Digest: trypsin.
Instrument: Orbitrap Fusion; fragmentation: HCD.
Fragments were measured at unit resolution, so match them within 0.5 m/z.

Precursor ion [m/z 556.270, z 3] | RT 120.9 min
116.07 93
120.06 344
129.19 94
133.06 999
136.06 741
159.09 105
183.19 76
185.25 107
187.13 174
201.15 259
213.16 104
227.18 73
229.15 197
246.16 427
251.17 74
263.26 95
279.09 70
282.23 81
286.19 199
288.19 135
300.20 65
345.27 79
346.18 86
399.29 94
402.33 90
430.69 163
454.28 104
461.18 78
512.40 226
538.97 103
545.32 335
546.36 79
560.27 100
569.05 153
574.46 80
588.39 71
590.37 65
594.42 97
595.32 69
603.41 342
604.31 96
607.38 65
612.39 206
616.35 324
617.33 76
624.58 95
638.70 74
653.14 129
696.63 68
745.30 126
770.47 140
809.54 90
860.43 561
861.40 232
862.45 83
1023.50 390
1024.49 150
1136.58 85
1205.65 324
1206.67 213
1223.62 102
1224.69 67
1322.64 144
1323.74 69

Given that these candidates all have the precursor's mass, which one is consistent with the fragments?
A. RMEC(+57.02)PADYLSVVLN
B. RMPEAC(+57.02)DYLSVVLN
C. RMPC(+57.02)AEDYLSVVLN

(C)

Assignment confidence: secure, 99%
Ions assigned: y1-NH3 116.07, a1 129.19, y1 133.06, imm(Y) 136.06, y2-NH3 229.15, y2 246.16, b2 288.19, y3 345.27, b7^2 430.69, b8^2 512.40, b4 545.32, b4 iso1 546.36, b9^2 569.05, a5 588.39, b10-H2O^2 603.41, b10^2 612.39, b5 616.35, b5 iso1 617.33, b6 745.30, b7 860.43, b7 iso1 861.40, b8 1023.50, b8 iso1 1024.49, b9 1136.58, b10 1223.62, b10 iso1 1224.69, b11 1322.64, b11 iso1 1323.74